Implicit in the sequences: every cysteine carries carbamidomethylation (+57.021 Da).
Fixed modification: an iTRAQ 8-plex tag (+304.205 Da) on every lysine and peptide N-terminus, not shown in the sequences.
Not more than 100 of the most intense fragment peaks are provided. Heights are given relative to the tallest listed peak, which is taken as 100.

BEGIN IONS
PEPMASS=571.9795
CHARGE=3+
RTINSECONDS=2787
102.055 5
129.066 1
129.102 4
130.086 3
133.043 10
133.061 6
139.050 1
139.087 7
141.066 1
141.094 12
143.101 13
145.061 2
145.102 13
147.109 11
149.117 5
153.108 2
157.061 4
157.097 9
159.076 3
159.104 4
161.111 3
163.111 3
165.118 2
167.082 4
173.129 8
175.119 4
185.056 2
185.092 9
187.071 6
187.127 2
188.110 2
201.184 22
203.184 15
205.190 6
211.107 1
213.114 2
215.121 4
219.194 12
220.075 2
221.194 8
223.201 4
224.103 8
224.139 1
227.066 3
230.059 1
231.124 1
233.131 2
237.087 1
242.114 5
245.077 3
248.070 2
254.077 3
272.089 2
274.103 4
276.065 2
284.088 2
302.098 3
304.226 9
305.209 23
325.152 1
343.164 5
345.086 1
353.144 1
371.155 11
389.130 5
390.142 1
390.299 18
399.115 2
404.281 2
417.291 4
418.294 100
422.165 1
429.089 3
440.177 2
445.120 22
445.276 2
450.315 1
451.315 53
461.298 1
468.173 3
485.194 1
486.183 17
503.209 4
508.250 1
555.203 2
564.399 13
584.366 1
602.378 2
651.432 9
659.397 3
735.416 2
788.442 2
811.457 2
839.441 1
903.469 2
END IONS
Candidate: IPSGEDCSLK (confidence 99%)
Error: -3.6 ppm
Intensity explained: 48%
Bonds covered: 8 of 9
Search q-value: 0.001
Source protein: Protein SGT1 homolog (Sugt1, B0BN85)
Protein positions: 183-192
Measured neutral mass: 1712.917 Da
Order taken from the database: P2-S3
Peak assignments: 418.294: b1 | 451.315: y1 | 305.209: tag ion | 390.299: a1 | 486.183: internal PSGED | 564.399: y2 | 371.155: internal PSGE | 133.043: C(cam) immonium | 651.432: y3 | 224.103: internal PSG-H2O | 389.130: internal SGED | 242.114: internal PSG | 102.055: E immonium | 274.103: internal SGE | 302.098: internal GED | 659.397: b4 | 284.088: internal GED-H2O | 602.378: b3 | 788.442: b5 | 811.457: y4 | 903.469: b6 | 584.366: b3-H2O

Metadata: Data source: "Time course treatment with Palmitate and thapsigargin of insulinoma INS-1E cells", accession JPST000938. This sample is of Rattus rattus origin. Proteins were digested with trypsin. Spectra were acquired by HCD fragmentation; the instrument was LTQ Orbitrap Velos.